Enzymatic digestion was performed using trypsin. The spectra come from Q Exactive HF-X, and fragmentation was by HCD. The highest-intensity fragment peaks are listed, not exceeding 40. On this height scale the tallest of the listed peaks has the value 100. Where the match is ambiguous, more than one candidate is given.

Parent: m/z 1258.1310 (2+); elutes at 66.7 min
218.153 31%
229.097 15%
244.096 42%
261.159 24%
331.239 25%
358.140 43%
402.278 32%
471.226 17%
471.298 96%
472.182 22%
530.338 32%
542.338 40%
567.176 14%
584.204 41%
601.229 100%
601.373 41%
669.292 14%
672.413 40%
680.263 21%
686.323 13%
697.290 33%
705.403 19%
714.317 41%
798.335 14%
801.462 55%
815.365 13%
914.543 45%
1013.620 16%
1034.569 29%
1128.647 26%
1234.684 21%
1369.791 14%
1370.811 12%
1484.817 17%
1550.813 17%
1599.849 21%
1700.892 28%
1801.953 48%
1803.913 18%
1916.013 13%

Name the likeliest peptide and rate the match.
#1 NENNEITTDDIQDVIEAAQAIAK	0.99

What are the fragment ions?
218.15 [y2], 331.24 [y3], 402.28 [y4], 530.34 [y5], 601.37 [y6], 672.41 [y7], 801.46 [y8], 914.54 [y9], 1013.62 [y10], 1128.65 [y11], 1369.79 [y13], 1484.82 [y14], 1599.85 [y15], 1700.89 [y16], 1801.95 [y17], 244.10 [b2], 358.14 [b3], 472.18 [b4], 601.23 [b5], 714.32 [b6], 815.37 [b7], 584.20 [b5-NH3], 697.29 [b6-NH3], 798.34 [b7-NH3], 686.32 [a6], 229.10 [NN internal], 471.23 [NNEI internal]

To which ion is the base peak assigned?
m/z: 601.229 | Ion: b5 | Description: the first 5 residues (NENNE), charge 1+